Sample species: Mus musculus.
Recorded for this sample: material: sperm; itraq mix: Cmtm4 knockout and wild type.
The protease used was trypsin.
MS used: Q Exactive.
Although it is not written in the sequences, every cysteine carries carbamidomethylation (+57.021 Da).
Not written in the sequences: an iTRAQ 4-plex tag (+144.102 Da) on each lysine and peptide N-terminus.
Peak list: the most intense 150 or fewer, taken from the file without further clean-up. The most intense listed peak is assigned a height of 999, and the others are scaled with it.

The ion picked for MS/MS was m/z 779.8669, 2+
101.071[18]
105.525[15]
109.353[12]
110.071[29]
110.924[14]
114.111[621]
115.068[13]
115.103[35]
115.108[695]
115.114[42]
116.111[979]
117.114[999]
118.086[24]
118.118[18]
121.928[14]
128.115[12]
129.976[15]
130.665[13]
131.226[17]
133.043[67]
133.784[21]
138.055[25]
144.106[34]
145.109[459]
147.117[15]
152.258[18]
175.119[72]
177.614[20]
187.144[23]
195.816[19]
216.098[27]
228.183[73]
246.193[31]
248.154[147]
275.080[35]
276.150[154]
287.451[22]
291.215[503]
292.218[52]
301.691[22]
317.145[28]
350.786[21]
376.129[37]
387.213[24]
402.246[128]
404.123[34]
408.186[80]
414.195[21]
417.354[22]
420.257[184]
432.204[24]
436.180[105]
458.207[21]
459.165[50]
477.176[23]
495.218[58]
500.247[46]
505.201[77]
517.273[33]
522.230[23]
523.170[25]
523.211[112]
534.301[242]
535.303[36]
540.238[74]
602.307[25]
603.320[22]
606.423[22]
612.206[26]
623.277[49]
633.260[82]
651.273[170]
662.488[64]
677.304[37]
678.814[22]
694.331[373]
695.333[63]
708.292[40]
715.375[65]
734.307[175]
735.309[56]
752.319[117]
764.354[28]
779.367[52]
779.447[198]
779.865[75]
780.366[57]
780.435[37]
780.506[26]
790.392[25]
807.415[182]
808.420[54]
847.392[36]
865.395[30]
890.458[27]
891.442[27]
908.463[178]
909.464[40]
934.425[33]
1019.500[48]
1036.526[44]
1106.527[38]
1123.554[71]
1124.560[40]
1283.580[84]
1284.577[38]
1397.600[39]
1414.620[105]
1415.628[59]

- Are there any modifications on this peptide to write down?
  No, none.

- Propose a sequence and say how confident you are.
  #1 MCSQTLCNEK	very high, 99%

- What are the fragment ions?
  reporter ion = 117.114, reporter ion = 116.111, reporter ion = 115.108, reporter ion = 114.111, y1 = 291.215, cleaved tag = 145.109, y4 = 694.331, y3 = 534.301, y2 = 420.257, y5 = 807.415, y6 = 908.463, b5-H2O = 734.307, b4 = 651.273, b1 = 276.150, a1 = 248.154, y2-H2O = 402.246, b5 = 752.319, b3 = 523.211, b2 = 436.180, y9 = 1283.580, b4-H2O = 633.260, a2 = 408.186, b3-H2O = 505.201, precursor 2+ = 779.865, y8 = 1123.554, imm C(cam) = 133.043, y4 isotope = 695.333, a3 = 495.218, precursor 2+ isotope = 780.366, b5-H2O isotope = 735.309, y5 isotope = 808.420, y1 isotope = 292.218, a4 = 623.277, y7-NH3 = 1019.500, y7 = 1036.526, reporter ion = 115.114, y8 isotope = 1124.560, y6 isotope = 909.464, y8-NH3 = 1106.527, y9 isotope = 1284.577, y4-NH3 = 677.304, CSQ internal = 376.129, y3 isotope = 535.303, b6-H2O = 847.392, CN internal = 275.080, reporter ion = 115.103, CNE internal = 404.123, y3-NH3 = 517.273, b6 = 865.395, SQT internal = 317.145, y6-NH3 = 891.442, SQ internal = 216.098, y6-H2O = 890.458, y5-NH3 = 790.392, CSQT internal = 477.176, reporter ion isotope = 118.118, imm Q = 101.071

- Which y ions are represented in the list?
  y1, y2, y3, y4, y5, y6, y7, y8 and y9.